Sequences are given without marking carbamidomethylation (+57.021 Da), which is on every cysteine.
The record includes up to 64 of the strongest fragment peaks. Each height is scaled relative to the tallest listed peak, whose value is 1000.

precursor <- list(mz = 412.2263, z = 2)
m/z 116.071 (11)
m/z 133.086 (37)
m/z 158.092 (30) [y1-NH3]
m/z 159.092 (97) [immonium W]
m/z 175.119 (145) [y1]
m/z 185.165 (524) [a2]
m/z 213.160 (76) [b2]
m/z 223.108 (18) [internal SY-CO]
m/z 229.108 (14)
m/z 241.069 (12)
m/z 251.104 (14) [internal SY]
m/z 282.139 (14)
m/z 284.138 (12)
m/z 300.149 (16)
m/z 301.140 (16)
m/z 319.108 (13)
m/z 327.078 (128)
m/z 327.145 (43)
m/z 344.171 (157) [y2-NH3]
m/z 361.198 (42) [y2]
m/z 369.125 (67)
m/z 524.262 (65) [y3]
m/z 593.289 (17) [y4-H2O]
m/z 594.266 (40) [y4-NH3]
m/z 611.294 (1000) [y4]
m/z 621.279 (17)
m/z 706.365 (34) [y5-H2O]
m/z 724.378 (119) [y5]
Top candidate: VISYWR (prob. 98%)
Molecular formula: C40H58N10O9
Calculated monoisotopic mass: 822.4388 Da
Mass error: -0.9 ppm
Explained intensity: 86%
Residues whose order the peaks leave open: none

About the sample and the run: Species of origin: Homo sapiens. Proteolysis: trypsin. These are HCD spectra.